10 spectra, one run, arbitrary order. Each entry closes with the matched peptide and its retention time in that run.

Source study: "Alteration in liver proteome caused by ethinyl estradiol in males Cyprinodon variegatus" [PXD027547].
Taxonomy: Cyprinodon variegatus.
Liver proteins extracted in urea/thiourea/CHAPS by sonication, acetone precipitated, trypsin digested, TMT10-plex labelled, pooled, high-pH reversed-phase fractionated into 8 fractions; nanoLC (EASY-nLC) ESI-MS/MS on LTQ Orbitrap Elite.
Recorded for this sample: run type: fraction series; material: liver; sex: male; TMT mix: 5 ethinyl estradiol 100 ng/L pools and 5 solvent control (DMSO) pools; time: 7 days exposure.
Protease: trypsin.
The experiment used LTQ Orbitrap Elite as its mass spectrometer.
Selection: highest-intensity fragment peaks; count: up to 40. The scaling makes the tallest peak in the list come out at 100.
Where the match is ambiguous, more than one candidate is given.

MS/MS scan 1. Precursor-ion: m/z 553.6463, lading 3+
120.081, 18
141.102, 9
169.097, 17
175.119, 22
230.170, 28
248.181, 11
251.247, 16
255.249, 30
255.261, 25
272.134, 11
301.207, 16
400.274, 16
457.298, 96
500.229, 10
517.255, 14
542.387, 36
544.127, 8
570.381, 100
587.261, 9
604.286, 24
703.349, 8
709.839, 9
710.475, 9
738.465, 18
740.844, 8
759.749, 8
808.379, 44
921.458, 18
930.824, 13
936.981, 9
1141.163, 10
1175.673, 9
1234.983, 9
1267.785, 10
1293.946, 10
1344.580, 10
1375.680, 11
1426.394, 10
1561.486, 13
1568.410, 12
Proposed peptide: [TMT6plex]-AVGIPAIGFSPMNR
Match confidence: high, 99%
What each peak is: 120.081 is imm. F, 141.102 is int(PA-CO), 169.097 is int(PA), 175.119 is y1, 230.170 is whole tag, 272.134 is y2-NH3, 301.207 is b1, 400.274 is b2, 457.298 is b3, 500.229 is y4-NH3, 517.255 is y4, 542.387 is a4, 570.381 is b4, 587.261 is y5-NH3, 604.286 is y5, 710.475 is a6, 738.465 is b6, 808.379 is y7, 921.458 is y8
Elution time: 141.0 minutes

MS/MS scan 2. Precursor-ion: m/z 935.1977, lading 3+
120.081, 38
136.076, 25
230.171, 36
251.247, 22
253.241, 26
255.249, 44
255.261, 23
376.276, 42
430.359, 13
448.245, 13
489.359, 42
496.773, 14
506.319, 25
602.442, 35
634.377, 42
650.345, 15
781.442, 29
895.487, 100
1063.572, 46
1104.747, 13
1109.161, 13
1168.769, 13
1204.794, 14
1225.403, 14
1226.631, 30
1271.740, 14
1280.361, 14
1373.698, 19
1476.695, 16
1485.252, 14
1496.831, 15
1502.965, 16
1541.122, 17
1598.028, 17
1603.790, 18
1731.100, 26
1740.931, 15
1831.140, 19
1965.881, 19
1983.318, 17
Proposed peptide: [TMT6plex]-LYQFNPAYFQTAVTSQILLK[TMT6plex]
Match confidence: high, 99%
What each peak is: 120.081 is imm. F, 136.076 is imm. Y, 230.171 is whole tag, 376.276 is y1, 489.359 is y2, 506.319 is b2, 602.442 is y3, 634.377 is b3, 781.442 is b4, 895.487 is b5, 1063.572 is b7, 1226.631 is b8, 1373.698 is b9
Elution time: 197.5 minutes

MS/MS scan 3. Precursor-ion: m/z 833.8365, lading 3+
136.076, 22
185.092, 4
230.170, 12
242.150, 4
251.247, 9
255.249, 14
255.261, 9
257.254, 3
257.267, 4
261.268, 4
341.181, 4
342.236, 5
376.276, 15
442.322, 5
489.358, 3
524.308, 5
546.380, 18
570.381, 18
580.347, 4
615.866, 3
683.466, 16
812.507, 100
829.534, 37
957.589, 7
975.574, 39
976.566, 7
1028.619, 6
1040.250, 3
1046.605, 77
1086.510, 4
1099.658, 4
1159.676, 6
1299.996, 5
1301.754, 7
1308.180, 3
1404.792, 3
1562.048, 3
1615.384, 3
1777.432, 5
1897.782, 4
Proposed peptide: [TMT6plex]-LVQIEYALAAVAAGAPSVGIK[TMT6plex]
Match confidence: high, 99%
What each peak is: 136.076 is imm. Y, 185.092 is int(PS), 230.170 is whole tag, 242.150 is int(QI), 341.181 is int(PSVG), 376.276 is y1, 442.322 is b2, 489.358 is y2, 546.380 is y3, 570.381 is b3, 683.466 is b4, 812.507 is b5, 829.534 is y6, 957.589 is y8, 975.574 is b6, 1028.619 is y9, 1046.605 is b7, 1099.658 is y10, 1159.676 is b8, 1301.754 is b10
Elution time: 211.3 minutes

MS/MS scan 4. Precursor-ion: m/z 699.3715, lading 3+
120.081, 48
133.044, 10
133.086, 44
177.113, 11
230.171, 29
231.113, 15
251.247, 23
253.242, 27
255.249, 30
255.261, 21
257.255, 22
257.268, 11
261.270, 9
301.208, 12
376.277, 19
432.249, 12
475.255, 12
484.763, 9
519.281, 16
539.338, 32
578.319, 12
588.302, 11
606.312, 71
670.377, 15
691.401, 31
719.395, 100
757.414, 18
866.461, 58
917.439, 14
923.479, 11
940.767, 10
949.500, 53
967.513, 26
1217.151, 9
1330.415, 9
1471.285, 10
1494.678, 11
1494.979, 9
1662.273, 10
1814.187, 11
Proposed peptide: [TMT6plex]-AMSSLFTLVC[Carbamidomethyl]SMYK[TMT6plex]
Match confidence: high, 99%
What each peak is: 120.081 is imm. F, 133.044 is imm. C(cam), 230.171 is whole tag, 301.208 is b1, 376.277 is y1, 432.249 is b2, 519.281 is b3, 539.338 is y2, 578.319 is a4, 588.302 is b4-H2O, 606.312 is b4, 670.377 is y3, 691.401 is a5, 719.395 is b5, 757.414 is y4, 866.461 is b6, 917.439 is y5, 949.500 is b7-H2O, 967.513 is b7
Elution time: 196.0 minutes

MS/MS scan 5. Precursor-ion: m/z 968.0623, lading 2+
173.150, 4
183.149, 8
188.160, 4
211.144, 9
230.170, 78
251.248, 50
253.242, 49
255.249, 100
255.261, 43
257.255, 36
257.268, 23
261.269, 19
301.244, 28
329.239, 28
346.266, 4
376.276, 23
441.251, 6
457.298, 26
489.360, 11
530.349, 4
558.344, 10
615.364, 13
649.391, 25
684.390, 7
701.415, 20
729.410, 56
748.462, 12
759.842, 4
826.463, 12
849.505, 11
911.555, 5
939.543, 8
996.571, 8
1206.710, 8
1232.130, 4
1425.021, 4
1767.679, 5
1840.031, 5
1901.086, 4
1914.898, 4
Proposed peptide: [TMT6plex]-VQTGNPIFTVC[Carbamidomethyl]LK[TMT6plex]
Match confidence: high, 99%
What each peak is: 230.170 is whole tag, 301.244 is a1, 329.239 is b1, 376.276 is y1, 457.298 is b2, 489.360 is y2, 530.349 is a3, 558.344 is b3, 615.364 is b4, 649.391 is y3, 701.415 is a5, 729.410 is b5, 748.462 is y4, 826.463 is b6, 849.505 is y5, 911.555 is a7, 939.543 is b7, 996.571 is y6, 1206.710 is y8
Elution time: 140.4 minutes

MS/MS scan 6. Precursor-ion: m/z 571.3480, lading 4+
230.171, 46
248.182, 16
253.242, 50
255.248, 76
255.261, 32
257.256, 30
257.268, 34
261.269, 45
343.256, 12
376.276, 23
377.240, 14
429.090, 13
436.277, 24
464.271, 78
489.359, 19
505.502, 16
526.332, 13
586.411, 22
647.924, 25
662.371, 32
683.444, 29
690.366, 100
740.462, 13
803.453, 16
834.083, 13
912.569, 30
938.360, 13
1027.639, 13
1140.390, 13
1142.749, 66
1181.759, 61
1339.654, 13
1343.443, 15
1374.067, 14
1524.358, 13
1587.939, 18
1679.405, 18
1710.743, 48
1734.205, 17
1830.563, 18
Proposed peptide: [TMT6plex]-FSPELNALIRPQTPLK[TMT6plex]
Match confidence: high, 99%
What each peak is: 230.171 is whole tag, 376.276 is y1, 377.240 is b1, 436.277 is a2, 464.271 is b2, 489.359 is y2, 526.332 is y7-NH3++, 586.411 is y3, 647.924 is y9++, 662.371 is a4, 683.444 is y10++, 690.366 is b4, 740.462 is y11++, 803.453 is b5, 912.569 is y6, 1181.759 is y8
Elution time: 137.6 minutes

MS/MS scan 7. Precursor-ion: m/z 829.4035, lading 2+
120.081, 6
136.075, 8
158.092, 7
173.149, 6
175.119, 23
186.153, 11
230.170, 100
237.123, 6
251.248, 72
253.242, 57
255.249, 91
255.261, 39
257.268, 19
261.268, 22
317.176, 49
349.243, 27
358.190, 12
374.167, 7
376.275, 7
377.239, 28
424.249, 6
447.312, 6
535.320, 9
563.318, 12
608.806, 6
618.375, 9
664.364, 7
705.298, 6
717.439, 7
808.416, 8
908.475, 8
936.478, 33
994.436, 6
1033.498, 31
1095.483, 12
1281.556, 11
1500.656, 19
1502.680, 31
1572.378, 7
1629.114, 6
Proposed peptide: [TMT6plex]-FWTSGQWMTER
Match confidence: high, 99%
What each peak is: 120.081 is imm. F, 158.092 is y1-NH3, 175.119 is y1, 230.170 is whole tag, 349.243 is a1, 374.167 is int(TSGQ), 377.239 is b1, 535.320 is a2, 563.318 is b2, 664.364 is b3, 705.298 is y5-NH3, 808.416 is b5, 908.475 is a6, 936.478 is b6, 994.436 is y8, 1095.483 is y9, 1281.556 is y10
Elution time: 140.0 minutes

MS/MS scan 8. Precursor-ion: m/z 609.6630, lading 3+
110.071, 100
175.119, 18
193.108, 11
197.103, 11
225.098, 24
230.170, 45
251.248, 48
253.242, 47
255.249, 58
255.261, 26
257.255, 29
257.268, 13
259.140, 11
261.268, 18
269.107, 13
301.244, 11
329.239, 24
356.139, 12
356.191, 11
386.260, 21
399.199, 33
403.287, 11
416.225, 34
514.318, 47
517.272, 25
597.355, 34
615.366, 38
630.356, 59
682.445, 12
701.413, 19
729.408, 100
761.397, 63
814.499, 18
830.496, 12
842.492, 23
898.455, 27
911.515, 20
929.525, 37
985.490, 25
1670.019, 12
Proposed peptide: [TMT6plex]-VGQTNISHMLTPSGR
Match confidence: high, 99%
What each peak is: 110.071 is imm. H, 175.119 is y1, 197.103 is int(SH-CO), 225.098 is int(SH), 230.170 is whole tag, 259.140 is y5++, 269.107 is int(HM), 301.244 is a1, 329.239 is b1, 356.139 is int(SHM), 386.260 is b2, 399.199 is y4-NH3, 416.225 is y4, 514.318 is b3, 517.272 is y5, 597.355 is b4-H2O, 615.366 is b4, 630.356 is y6, 701.413 is a5, 729.408 is b5, 761.397 is y7, 814.499 is a6, 842.492 is b6, 898.455 is y8, 911.515 is b7-H2O, 929.525 is b7, 985.490 is y9
Elution time: 88.1 minutes

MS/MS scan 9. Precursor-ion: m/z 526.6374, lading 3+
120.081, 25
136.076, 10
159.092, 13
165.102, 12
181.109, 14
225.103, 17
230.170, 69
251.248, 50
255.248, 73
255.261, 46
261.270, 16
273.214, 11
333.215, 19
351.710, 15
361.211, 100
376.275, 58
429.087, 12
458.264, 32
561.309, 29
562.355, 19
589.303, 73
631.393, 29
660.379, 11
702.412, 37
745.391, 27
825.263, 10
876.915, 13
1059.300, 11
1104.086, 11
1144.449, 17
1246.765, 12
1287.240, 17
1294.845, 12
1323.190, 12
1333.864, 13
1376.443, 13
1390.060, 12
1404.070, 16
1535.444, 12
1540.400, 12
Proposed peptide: [TMT6plex]-MPMVGLGTWK[TMT6plex]
Match confidence: high, 99%
What each peak is: 159.092 is imm. W, 230.170 is whole tag, 333.215 is a1, 351.710 is y4-H2O++, 361.211 is b1, 376.275 is y1, 458.264 is b2, 561.309 is a3, 562.355 is y2, 589.303 is b3, 702.412 is y4-H2O, 745.391 is b5
Elution time: 146.5 minutes

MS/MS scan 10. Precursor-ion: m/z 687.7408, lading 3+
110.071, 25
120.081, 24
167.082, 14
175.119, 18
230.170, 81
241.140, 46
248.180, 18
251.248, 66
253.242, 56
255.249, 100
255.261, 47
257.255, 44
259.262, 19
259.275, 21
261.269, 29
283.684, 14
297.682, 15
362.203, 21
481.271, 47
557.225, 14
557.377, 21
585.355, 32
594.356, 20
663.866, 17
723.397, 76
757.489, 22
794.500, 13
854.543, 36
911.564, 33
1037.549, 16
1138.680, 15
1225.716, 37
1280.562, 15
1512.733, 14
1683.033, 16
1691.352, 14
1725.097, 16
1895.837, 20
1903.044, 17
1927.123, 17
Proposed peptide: [TMT6plex]-HNLEISGGLGPSLGLVLR
Match confidence: high, 99%
What each peak is: 110.071 is imm. H, 175.119 is y1, 230.170 is whole tag, 241.140 is b2++, 297.682 is b3++, 362.203 is b4++, 481.271 is b2, 557.377 is y5, 594.356 is b3, 723.397 is b4, 757.489 is y7, 854.543 is y8, 911.564 is y9, 1037.549 is b8, 1138.680 is y12, 1225.716 is y13
Elution time: 137.1 minutes